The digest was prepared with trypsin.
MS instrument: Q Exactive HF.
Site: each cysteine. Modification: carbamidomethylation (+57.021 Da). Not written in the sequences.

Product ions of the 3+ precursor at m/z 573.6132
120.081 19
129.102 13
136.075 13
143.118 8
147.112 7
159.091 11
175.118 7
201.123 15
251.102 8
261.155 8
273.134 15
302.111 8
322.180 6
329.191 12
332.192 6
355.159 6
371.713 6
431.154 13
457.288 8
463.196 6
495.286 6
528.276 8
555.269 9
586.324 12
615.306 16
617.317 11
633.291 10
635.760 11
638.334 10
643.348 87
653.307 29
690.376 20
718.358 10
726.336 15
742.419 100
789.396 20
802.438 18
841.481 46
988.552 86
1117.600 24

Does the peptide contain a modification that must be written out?
No, none to report.

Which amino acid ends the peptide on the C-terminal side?
R, that is, arginine.

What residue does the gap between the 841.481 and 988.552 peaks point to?
They sit 147.071 apart, and that matches phenylalanine (F) (residue mass 147.068).

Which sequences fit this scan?
NWDWEFVVGEKPGR
Estimated confidence: secure
Also possible: none

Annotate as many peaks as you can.
742.419 → y7
643.348 → y6
988.552 → y9
841.481 → y8
1117.600 → y10
120.081 → imm(F)
273.134 → a2
431.154 → int DWE
329.191 → y3
586.324 → y5
159.091 → imm(W)
302.111 → int WD
457.288 → y4
175.118 → y1
371.713 → y7++
322.180 → y6++
463.196 → int WEF

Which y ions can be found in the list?
y1, y3, y4, y5, y6, y7, y8, y9 and y10.

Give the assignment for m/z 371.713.
The annotation at m/z 371.713 is y7++, which stands for the last 7 residues (VGEKPGR), charge 2+.

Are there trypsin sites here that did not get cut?
Zero.

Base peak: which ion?
The ion y7 gives the peak at m/z 742.419; it corresponds to the last 7 residues (VGEKPGR), charge 1+.